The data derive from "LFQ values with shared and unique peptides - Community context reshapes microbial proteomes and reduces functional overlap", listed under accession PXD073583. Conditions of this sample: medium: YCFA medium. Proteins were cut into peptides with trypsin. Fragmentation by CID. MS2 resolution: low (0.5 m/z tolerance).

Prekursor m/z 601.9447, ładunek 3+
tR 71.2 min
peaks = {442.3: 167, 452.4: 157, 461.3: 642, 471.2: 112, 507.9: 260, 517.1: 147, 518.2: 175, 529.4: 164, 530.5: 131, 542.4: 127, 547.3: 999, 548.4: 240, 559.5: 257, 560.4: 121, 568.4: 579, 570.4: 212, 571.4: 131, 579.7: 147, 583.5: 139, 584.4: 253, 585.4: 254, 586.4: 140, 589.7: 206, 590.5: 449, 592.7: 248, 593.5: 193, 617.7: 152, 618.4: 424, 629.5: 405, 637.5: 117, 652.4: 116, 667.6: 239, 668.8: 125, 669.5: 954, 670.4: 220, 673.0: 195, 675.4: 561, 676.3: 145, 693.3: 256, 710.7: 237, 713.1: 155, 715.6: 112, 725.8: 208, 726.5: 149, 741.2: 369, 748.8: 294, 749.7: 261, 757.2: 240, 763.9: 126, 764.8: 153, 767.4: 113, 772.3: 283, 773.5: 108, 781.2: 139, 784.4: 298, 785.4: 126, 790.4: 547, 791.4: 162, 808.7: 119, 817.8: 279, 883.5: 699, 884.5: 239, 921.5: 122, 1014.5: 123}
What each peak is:
547.3	y5
618.4	y6 +A
675.4	y7 +G
790.4	y8 +D
461.3	y9++ +M
568.4	y11++ +DV
781.2	y15++
570.4	b5
669.5	b6 +V
784.4	b7 +D
883.5	b8 +V
442.3	b8++
1014.5	b9 +M
507.9	b9++
629.5	b12++ +DGA
715.6	b14++ +N(+0.98)G
652.4	b6-NH3
767.4	b7-NH3
548.4	y5 isotope
670.4	b6 isotope
676.3	y7 isotope
785.4	b7 isotope
791.4	y8 isotope
884.5	b8 isotope
Candidate sequences:
1) DQVNLVDVMDGAN(+0.98)GAER, 95%
PTMs: deamidation on N13
Precursor mass error: +1.0 ppm
Intensity explained: 52%
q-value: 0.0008
Residues the ladder does not order: D1-Q2, V3-L5, N13-G14, A15-R17